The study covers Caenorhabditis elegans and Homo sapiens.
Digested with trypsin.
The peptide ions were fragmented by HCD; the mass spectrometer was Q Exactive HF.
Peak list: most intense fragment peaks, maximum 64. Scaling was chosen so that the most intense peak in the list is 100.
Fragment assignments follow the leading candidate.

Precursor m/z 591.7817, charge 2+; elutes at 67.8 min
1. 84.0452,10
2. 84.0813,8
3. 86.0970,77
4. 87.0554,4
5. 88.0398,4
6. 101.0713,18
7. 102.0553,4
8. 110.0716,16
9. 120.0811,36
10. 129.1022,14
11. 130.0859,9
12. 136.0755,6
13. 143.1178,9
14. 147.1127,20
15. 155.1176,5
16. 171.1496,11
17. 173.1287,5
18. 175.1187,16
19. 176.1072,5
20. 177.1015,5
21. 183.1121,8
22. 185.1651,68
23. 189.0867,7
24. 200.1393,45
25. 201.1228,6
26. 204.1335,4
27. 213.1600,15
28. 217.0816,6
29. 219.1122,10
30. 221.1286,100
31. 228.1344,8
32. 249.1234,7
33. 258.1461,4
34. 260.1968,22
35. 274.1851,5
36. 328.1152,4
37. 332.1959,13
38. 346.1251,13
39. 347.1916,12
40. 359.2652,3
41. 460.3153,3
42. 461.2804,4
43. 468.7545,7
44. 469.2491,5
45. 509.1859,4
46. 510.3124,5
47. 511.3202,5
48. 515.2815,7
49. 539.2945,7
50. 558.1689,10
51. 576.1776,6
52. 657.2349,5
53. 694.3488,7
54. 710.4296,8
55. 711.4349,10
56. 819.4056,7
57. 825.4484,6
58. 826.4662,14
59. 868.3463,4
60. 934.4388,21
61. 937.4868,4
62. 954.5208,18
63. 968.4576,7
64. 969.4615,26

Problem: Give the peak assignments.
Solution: imm. E-H2O = 84.0452; imm. K-NH3 = 84.0813; imm. L/I = 86.0970; imm. D = 88.0398; imm. E = 102.0553; imm. F = 120.0811; y1-H2O = 129.1022; y1-NH3 = 130.0859; y1 = 147.1127; a2 = 221.1286; b2 = 249.1234; y2 = 260.1968; internal DET-H2O = 328.1152; internal DET = 346.1251; y3 = 359.2652; y4 = 460.3153; y7 = 819.4056; y8 = 934.4388

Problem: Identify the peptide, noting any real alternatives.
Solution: TFDDDETVIK, probability 0.99

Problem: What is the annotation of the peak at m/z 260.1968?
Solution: m/z 260.1968: y2, the last 2 residues (IK), charge 1+.

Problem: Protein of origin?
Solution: Amiloride-sensitive sodium channel (del-6, Q8MPW0, Caenorhabditis elegans), residues 219 to 228.